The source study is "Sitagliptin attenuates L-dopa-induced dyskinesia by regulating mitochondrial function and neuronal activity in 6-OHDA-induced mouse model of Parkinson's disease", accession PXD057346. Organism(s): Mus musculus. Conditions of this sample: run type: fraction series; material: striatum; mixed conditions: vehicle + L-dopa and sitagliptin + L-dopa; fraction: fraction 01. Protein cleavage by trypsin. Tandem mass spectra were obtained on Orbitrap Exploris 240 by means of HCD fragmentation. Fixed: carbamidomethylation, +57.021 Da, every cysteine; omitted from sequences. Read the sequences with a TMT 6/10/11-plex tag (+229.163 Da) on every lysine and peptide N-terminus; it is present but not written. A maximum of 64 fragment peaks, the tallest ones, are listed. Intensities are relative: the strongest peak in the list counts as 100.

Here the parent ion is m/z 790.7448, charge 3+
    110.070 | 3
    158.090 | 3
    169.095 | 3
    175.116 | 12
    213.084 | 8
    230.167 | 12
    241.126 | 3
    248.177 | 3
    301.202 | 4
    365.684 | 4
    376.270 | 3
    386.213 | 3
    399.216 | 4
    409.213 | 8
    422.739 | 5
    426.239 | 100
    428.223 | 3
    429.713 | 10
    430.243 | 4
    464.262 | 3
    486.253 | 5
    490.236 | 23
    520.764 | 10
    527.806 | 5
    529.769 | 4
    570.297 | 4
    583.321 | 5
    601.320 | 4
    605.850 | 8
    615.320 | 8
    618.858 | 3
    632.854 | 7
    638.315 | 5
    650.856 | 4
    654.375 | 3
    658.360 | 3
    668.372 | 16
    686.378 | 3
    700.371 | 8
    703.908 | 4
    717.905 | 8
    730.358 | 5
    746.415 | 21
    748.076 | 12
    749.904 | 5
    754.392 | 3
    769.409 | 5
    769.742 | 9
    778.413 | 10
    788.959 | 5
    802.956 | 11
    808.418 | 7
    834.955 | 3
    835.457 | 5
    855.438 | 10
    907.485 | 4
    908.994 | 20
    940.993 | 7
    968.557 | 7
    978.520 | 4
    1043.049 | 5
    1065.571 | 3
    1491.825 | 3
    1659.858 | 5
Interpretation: AEQGRTPLM[Oxidation]VAVGLPDPAM[Oxidation]R
Confidence: confident, 99%
Theoretical neutral mass: 2369.2398 Da; Error: -11.5 ppm; Intensity explained: 50%; Backbone bonds with an ion: 10 of 19; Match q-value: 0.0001; Protein match: Ankyrin repeat domain-containing protein 63 (Ankrd63, A2ARS0); Protein positions: 44-63; Precursor neutral mass: 2369.213 Da
Identified fragments: [(158.090, "y1-NH3"), (175.116, "y1"), (230.167, "whole tag"), (301.202, "b1"), (386.213, "b5++"), (426.239, "y4-CH4SO"), (428.223, "b6-NH3++"), (430.243, "b2"), (490.236, "y4"), (615.320, "b4"), (638.315, "y6-CH4SO"), (700.371, "b11++"), (749.904, "b12++"), (754.392, "b5-NH3"), (769.409, "b13-H2O++"), (778.413, "b13++"), (808.418, "y8-CH4SO"), (834.955, "b14++"), (835.457, "b14++ isotope"), (855.438, "b6-NH3"), (907.485, "y9-CH4SO"), (940.993, "b16++"), (978.520, "y10-CH4SO"), (1065.571, "b8-NH3"), (1491.825, "b13-CH4SO")]